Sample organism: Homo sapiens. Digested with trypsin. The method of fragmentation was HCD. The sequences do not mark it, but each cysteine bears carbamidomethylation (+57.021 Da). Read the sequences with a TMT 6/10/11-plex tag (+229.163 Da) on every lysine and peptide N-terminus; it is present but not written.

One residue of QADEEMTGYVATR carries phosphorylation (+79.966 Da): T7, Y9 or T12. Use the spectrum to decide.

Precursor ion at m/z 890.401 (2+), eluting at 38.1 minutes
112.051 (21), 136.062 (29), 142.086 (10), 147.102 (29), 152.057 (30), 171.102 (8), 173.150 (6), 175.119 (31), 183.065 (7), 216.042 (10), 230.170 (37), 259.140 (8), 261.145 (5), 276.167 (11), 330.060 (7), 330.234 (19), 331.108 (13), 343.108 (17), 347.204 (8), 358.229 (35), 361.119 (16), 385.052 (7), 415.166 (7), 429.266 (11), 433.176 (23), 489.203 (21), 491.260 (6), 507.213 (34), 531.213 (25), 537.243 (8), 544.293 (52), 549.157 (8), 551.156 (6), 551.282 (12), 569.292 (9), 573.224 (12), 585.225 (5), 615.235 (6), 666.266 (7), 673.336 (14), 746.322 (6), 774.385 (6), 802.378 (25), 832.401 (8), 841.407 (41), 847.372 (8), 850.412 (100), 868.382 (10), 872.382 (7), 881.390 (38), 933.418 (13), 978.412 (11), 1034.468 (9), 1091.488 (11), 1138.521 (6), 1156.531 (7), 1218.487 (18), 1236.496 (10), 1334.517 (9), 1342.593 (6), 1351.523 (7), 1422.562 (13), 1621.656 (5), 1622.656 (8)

On the basis of y6 at 746.322, b7 at 1034.468 and b8 at 1091.488, the site that fits is Y9, not T7. Supporting ion data: y2 at 276.167 and y3 at 347.204. Fit: Y9, not T12. Answer: Y9 (QADEEMTGY[Phospho]VATR).

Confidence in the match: very strong
Ion assignments:
175.119 y1
216.042 Imm-Y(ph)
230.170 whole tag
259.140 y2-NH3
276.167 y2
330.234 a1
343.108 int Y[Phospho]V
347.204 y3
358.229 b1
429.266 b2
544.293 b3
673.336 b4
746.322 y6
774.385 a5
802.378 b5
841.407 precursor-H3PO4++
847.372 y7
881.390 precursor-H2O++
933.418 b6
978.412 y8
1034.468 b7
1091.488 b8
1218.487 y10-H2O
1236.496 y10
1334.517 b9
1351.523 y11
1422.562 y12